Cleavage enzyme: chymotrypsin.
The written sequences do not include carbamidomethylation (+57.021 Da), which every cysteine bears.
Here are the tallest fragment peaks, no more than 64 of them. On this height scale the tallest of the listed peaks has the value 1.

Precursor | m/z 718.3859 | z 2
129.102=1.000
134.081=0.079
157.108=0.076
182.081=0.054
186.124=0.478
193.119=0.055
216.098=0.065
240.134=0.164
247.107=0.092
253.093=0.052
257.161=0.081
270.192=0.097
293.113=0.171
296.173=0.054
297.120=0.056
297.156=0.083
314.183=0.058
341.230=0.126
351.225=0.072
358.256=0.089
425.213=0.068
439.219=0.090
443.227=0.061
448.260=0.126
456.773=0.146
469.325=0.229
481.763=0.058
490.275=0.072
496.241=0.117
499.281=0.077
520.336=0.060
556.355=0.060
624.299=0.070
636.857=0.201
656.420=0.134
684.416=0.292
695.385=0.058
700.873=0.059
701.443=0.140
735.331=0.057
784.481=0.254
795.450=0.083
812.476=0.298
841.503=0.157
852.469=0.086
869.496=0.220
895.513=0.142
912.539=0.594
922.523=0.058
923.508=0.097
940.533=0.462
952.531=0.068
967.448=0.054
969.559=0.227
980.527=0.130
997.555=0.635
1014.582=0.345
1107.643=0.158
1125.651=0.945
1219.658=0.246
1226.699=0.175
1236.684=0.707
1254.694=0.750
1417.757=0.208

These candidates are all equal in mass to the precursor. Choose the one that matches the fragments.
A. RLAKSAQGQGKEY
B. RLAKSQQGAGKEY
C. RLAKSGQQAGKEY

The peptide is RLAKSQQGAGKEY (B).

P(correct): 99%
Peak labels:
mz,ion
182.08,y1
439.22,y3
496.24,y4
624.30,y6
967.45,y9
270.19,b2
341.23,b3
469.33,b4
556.36,b5
684.42,b6
812.48,b7
869.50,b8
940.53,b9
997.56,b10
499.28,b10^2
1125.65,b11
1254.69,b12
293.11,y2-18
735.33,y7-17
795.45,b7-17
852.47,b8-17
922.52,b9-18
923.51,b9-17
980.53,b10-17
490.28,b10-18^2
1107.64,b11-18
1236.68,b12-18
656.42,a6
784.48,a7
841.50,a8
912.54,a9
969.56,a10
1226.70,a12
186.12,GK internal
216.10,SQ internal
257.16,AGK internal
314.18,GAGK internal